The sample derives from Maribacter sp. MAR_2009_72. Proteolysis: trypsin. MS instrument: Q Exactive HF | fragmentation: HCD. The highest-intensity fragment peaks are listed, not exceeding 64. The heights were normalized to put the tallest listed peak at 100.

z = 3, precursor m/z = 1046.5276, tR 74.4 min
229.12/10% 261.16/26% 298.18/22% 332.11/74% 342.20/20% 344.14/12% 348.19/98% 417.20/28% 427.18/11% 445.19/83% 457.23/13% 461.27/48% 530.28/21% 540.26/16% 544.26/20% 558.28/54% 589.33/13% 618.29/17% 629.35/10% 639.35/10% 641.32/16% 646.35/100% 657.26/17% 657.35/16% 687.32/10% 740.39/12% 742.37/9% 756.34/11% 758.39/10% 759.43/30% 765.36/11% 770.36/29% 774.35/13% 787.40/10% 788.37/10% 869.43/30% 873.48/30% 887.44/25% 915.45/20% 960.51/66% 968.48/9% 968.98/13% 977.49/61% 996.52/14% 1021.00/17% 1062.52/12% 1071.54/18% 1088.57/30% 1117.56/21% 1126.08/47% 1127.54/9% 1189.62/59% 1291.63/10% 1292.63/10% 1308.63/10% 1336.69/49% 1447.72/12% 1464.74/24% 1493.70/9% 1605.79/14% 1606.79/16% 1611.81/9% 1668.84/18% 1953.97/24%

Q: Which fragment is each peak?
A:
y6: 646.35
y3: 348.19
b4: 445.19
b3: 332.11
y9: 960.51
y18²⁺: 977.49
y11: 1189.62
b5: 558.28
y12: 1336.69
y4: 461.27
y21²⁺: 1126.08
b8-H2O: 869.43
y8: 873.48
y10: 1088.57
y7: 759.43
a4: 417.20
y2: 261.16
b8: 887.44
y18: 1953.97
y13: 1464.74
int PLS: 298.18
a5: 530.28
y21-NH3²⁺: 1117.56
int DLI: 342.20
y15: 1668.84
y10-NH3: 1071.54
int PSTGFQ: 618.29
y19²⁺: 1021.00
b6: 657.35
b5-H2O: 540.26
y5: 589.33
y18-NH3²⁺: 968.98
int DDLI: 457.23
int DDL: 344.14
b7-H2O: 740.39
y13-NH3: 1447.72
int DL: 229.12
b7: 758.39
a6: 629.35
y18-H2O²⁺: 968.48
y14: 1611.81

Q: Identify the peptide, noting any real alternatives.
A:
* TDDLIVTEPLSPSTGFQFTQSNIGQISNK (prob. 99%)

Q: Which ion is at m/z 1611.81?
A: The ion observed at m/z 1611.81 is y14. It represents the last 14 residues (FQFTQSNIGQISNK), charge 1+.

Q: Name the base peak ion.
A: That peak, m/z 646.35, is y6: the last 6 residues (GQISNK), charge 1+.

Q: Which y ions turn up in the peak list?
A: y2, y3, y4, y5, y6, y7, y8, y9, y10, y11, y12, y13, y14, y15, y18, y19 and y21.